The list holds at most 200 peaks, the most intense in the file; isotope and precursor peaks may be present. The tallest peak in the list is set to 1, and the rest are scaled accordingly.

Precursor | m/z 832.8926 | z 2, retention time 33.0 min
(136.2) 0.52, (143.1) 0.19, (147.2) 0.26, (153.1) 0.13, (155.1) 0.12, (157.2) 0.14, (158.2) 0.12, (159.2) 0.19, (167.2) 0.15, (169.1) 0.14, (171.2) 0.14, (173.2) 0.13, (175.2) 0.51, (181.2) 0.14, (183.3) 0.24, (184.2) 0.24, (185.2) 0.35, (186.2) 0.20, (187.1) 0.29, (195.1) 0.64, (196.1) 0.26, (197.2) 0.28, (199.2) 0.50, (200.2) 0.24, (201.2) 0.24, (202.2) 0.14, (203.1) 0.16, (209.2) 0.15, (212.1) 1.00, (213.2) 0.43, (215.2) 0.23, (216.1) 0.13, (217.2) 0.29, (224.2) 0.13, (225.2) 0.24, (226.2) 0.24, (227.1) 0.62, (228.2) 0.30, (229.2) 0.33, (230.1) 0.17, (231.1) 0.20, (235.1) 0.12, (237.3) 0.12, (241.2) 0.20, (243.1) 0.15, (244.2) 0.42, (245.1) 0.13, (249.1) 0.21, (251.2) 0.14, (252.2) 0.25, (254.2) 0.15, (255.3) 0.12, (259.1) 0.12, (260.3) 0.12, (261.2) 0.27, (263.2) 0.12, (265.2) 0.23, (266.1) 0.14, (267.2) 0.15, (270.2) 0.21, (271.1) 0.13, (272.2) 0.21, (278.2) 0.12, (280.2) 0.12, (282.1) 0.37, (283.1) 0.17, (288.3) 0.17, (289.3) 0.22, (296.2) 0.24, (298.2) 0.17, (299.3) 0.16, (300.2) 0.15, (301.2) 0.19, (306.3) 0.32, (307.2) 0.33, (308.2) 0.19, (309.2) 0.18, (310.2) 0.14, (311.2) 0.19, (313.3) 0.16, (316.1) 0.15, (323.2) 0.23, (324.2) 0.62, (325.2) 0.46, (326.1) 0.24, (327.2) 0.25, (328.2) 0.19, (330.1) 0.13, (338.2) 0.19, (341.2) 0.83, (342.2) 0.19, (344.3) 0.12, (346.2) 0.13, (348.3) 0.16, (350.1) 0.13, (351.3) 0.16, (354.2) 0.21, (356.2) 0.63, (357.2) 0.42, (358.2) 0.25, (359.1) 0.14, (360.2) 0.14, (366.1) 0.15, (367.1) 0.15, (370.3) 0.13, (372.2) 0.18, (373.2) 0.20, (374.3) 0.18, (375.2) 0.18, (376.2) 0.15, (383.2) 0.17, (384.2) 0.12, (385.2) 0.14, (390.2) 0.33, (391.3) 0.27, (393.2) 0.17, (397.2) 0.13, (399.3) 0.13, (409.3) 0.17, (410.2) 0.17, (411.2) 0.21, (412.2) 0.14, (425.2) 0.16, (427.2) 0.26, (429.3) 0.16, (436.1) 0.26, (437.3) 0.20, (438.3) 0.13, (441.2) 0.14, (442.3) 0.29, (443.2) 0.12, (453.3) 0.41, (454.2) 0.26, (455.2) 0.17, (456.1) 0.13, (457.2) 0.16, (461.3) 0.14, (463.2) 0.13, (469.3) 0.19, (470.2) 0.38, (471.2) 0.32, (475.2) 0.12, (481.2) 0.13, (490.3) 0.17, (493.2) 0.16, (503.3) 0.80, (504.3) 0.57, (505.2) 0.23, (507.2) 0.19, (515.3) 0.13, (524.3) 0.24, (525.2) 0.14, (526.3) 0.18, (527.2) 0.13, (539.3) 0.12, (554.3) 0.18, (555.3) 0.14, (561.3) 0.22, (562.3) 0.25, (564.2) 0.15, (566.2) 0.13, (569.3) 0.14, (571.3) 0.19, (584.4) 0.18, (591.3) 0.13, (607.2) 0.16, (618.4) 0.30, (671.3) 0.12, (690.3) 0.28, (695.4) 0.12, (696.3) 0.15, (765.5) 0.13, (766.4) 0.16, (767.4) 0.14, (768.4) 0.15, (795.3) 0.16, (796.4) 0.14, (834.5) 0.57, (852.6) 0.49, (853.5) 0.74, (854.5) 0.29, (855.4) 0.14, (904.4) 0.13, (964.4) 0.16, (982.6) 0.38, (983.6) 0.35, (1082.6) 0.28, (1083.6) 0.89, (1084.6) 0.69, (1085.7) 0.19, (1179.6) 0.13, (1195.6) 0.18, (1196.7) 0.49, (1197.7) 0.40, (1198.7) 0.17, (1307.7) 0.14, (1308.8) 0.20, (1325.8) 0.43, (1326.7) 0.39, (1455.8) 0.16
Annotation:
| m/z | ion |
|---|---|
| 157.2 | y1-H2O |
| 175.2 | y1 |
| 184.2 | a2 |
| 195.1 | b2-NH3 |
| 212.1 | b2 |
| 272.2 | y2-NH3 |
| 289.3 | y2 |
| 313.3 | a3 |
| 323.2 | b3-H2O |
| 324.2 | b3-NH3 |
| 341.2 | b3 |
| 372.2 | y3-H2O |
| 373.2 | y3-NH3 |
| 390.2 | y3 |
| 453.3 | b4-NH3 |
| 470.2 | b4 |
| 503.3 | y4 |
| 566.2 | b5-NH3 |
| 618.4 | y5 |
| 765.5 | y6 |
| 852.6 | y7 |
| 1082.6 | y9 |
| 1195.6 | y10 |
Interpretation: NPEELTESFDITNR
Probability: 99%
Other candidates: none close
Mods: none | Formula: C70H109N19O28 | Calculated monoisotopic mass: 1663.7689 Da | Share of listed intensity explained: 18% | Bonds covered: 11 of 13 | Protein match: Secapin-3 (H9KB88) | Order not shown by the fragments: N1-P2, T6-E7

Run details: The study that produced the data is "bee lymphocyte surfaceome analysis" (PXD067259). Taxon: Apis mellifera. The sample: material: hemocytes; extract: cell-surface tryptic shaving peptides. Proteins were cut into peptides with trypsin. The fragmentation method was HCD, and the measurements were made on Orbitrap Exploris 240. Low-resolution MS/MS; allow 0.5 m/z on fragment masses.